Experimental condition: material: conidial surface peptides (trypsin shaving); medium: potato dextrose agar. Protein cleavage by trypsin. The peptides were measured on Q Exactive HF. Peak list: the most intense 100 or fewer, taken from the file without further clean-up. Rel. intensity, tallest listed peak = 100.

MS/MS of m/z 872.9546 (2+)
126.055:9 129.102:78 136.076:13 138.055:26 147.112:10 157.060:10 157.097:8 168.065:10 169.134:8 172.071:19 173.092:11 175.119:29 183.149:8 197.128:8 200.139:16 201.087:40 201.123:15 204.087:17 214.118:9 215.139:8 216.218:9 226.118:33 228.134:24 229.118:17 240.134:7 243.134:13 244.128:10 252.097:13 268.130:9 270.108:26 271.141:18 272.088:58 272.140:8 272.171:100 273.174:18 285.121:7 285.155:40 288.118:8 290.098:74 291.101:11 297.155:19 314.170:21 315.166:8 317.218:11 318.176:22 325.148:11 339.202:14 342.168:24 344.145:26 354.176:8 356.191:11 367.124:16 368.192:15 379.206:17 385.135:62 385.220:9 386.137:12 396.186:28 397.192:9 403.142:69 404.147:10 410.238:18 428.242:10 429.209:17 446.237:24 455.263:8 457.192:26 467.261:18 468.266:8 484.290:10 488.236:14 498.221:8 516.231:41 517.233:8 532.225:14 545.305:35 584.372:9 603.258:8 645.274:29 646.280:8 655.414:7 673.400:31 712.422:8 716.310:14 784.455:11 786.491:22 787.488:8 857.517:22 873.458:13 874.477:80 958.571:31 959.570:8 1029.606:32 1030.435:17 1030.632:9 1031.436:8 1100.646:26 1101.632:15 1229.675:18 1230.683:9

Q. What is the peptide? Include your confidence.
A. [+42.0106]-ASSDLEAATALKVQGNK
Probability correct: 0.99
Other candidates: n/a

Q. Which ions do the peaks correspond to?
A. 129.102 -> y1-H2O; 290.098 -> internal-SSD; 403.142 -> b4; 385.135 -> b4-H2O; 272.088 -> internal-SSD-H2O; 516.231 -> b5; 285.155 -> internal-VQG; 201.087 -> b2; 545.305 -> y5; 1029.606 -> y10; 673.400 -> y6; 958.571 -> y9; 645.274 -> b6; 1100.646 -> y11; 270.108 -> b3-H2O; 446.237 -> y4; 857.517 -> y8; 786.491 -> y7; 318.176 -> y3; 314.170 -> internal-LEA; 1229.675 -> y12; 429.209 -> y4-NH3; 716.310 -> b7; 488.236 -> a5; 386.137 -> b4-H2O isotope; 291.101 -> internal-SSD isotope; 173.092 -> a2; 404.147 -> b4 isotope; 147.112 -> y1; 244.128 -> y2-NH3; 1230.683 -> y12 isotope; 498.221 -> b5-H2O; 959.570 -> y9 isotope; 315.166 -> internal-AATA; 787.488 -> y7 isotope; 517.233 -> b5 isotope; 288.118 -> b3; 646.280 -> b6 isotope